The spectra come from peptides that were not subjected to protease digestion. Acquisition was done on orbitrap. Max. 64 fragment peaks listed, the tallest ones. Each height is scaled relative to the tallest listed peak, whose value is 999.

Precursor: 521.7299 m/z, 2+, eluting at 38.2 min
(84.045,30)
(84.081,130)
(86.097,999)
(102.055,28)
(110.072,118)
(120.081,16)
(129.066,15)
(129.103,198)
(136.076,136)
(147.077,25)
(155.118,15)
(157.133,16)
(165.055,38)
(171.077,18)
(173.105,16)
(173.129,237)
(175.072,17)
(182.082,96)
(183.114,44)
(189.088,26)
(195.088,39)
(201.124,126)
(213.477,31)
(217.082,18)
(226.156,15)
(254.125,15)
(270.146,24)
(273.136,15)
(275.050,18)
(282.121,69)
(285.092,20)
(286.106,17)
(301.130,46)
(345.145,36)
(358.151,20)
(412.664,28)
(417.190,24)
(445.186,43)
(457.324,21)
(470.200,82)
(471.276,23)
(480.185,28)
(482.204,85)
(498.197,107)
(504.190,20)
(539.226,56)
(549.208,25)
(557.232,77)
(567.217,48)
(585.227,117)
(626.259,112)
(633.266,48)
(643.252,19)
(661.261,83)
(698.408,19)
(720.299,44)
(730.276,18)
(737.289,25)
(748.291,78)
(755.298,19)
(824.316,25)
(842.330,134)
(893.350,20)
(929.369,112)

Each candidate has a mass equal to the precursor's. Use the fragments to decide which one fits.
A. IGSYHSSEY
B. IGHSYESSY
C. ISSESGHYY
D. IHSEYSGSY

C: ISSESGHYY. Counting the matched b and y ions gives 2 for A, 2 for B, 9 for C and 2 for D.

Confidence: 99%
What each peak is: 84.05 imm. E-H2O, 86.10 imm. L/I, 102.06 imm. E, 110.07 imm. H, 136.08 imm. Y, 147.08 internal SS-CO, 173.13 a2, 175.07 internal SS, 182.08 y1, 183.11 b2-H2O, 189.09 internal SE-CO, 195.09 internal GH, 201.12 b2, 217.08 internal SE, 270.15 b3-H2O, 273.14 internal HY-CO, 282.12 internal SGH, 301.13 internal HY, 345.15 y2, 358.15 internal GHY, 412.66 y7-H2O++, 445.19 internal SGHY, 482.20 y3, 539.23 y4, 626.26 y5, 737.29 y6-H2O, 755.30 y6, 824.32 y7-H2O, 842.33 y7, 929.37 y8